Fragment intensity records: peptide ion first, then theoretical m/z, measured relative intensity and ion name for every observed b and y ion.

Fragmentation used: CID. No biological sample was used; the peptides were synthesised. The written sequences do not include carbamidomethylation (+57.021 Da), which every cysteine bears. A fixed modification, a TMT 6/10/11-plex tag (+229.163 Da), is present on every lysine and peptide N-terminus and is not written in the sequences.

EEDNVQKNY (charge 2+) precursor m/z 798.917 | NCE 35
(603.282,999)(b3) (994.552,839)(y6) (717.325,639)(b4) (708.380,380)(b8^2) (651.359,360)(b7^2) (781.441,220)(y4) (653.382,200)(y3) (944.452,200)(b6)
(1109.579,170)(y7) (816.394,160)(b5) (488.255,150)(b2) (359.213,130)(b1) (1238.621,130)(y8) (880.509,100)(y5)

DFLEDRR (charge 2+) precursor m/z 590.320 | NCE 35
(849.419,999)(b5) (331.220,491)(y2) (345.197,459)(b1) (1005.520,459)(b6) (734.392,229)(b4) (835.442,229)(y6) (503.264,213)(b6^2) (175.119,197)(y1)
(575.290,131)(y4) (418.225,115)(y6^2) (446.247,115)(y3) (344.690,33)(y5^2) (492.266,33)(b2) (605.350,33)(b3)

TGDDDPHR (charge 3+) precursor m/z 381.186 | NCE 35
(205.119,999)(y3^2) (733.320,450)(b5) (320.146,260)(y5^2) (503.266,220)(b3) (312.178,210)(y2) (409.231,200)(y3) (618.293,170)(b4) (262.632,120)(y4^2)
(175.119,90)(y1) (156.593,40)(y2^2) (331.218,20)(b1) (388.239,20)(b2) (484.220,20)(b7^2) (524.258,10)(y4)

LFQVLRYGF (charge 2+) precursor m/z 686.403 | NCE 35
(1029.552,999)(y8) (717.450,594)(b4) (493.821,565)(b6^2) (618.381,434)(b3) (830.534,333)(b5) (882.483,304)(y7) (343.254,275)(b1) (603.863,261)(b8^2)
(490.323,203)(b2) (655.356,203)(y5) (754.425,188)(y6) (542.272,116)(y4) (575.353,116)(b7^2) (386.171,43)(y3) (986.635,29)(b6) (223.108,14)(y2)
(377.716,14)(y6^2) (515.279,14)(y8^2)